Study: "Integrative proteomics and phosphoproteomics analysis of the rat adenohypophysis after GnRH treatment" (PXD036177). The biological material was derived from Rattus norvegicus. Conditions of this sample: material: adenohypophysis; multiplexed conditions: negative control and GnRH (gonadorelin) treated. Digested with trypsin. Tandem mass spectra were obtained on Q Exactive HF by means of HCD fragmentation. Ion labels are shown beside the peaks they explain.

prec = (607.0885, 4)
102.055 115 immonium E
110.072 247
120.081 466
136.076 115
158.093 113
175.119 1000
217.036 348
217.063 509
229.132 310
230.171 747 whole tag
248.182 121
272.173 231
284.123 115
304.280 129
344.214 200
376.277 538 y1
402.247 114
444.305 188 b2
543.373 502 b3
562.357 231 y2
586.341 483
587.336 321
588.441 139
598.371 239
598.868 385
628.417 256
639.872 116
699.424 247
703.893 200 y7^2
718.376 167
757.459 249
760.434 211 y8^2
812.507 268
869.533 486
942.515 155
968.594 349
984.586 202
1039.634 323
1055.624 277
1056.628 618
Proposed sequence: [TMT6plex]-LTVM[Oxidation]TDLEDK[TMT6plex]NEWK[TMT6plex]
Assignment confidence: probable
Formula: C99[13C]12H180N21[15N]3O33S; Calculated mass: 2424.3179 Da; Precursor mass error: +2.9 ppm; Matched intensity: 23%; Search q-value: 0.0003; From protein: Lman2 protein (Lman2, B0BNG3); Organism: Rattus norvegicus; Precursor neutral mass: 2424.325 Da; Order taken from the database: L1-T2, M4-D6, E8-E12
Probable co-eluting peptide: [TMT6plex]-NLELLGVAR (2+), giving y1 175.12, y4 402.25, b3 586.34, y6 628.42, b4 699.42, y7 757.46, b5 812.51, b6 869.53, b8 1039.63